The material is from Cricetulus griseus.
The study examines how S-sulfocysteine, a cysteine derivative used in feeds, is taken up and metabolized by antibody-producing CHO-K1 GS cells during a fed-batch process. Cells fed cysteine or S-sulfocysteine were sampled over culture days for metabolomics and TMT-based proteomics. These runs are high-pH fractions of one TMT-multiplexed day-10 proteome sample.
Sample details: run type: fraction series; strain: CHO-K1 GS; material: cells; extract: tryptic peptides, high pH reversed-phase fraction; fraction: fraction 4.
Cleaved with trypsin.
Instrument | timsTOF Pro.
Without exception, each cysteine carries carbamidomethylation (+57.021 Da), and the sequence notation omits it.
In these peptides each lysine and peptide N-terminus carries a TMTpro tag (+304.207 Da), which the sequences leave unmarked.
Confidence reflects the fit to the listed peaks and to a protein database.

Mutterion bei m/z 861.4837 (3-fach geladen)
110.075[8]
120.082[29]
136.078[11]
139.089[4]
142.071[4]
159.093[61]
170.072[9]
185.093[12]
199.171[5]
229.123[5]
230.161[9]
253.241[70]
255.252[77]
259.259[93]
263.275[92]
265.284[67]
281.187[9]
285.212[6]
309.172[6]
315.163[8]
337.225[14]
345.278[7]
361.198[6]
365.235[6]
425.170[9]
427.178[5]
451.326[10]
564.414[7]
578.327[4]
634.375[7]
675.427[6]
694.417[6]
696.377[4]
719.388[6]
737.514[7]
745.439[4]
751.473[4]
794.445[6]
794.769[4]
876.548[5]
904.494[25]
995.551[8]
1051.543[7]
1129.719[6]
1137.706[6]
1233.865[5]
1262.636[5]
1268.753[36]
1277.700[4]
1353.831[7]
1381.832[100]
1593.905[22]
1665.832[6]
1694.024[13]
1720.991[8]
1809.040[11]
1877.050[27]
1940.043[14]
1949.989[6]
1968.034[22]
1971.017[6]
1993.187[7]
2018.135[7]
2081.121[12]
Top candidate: KPTTTMIPDVDCLLWAI (0.99)
Mods: only the fixed ones; Formula: C105[13C]14H194N22[15N]4O32S2; Calculated monoisotopic mass: 2581.4145 Da; Error: +5.7 ppm; Explained intensity: 27%; Bonds covered: 7 of 16; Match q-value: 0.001; Order taken from the database: P2-T5, P8-D9, V10-C12, L14-I17
Assignments:
1381.832: b7
159.093: imm W
1268.753: b6
1593.905: b9
1968.034: b12
1940.043: a12
2081.121: b13
737.514: b1
1353.831: a7
1137.706: b5
427.178: internal PDVD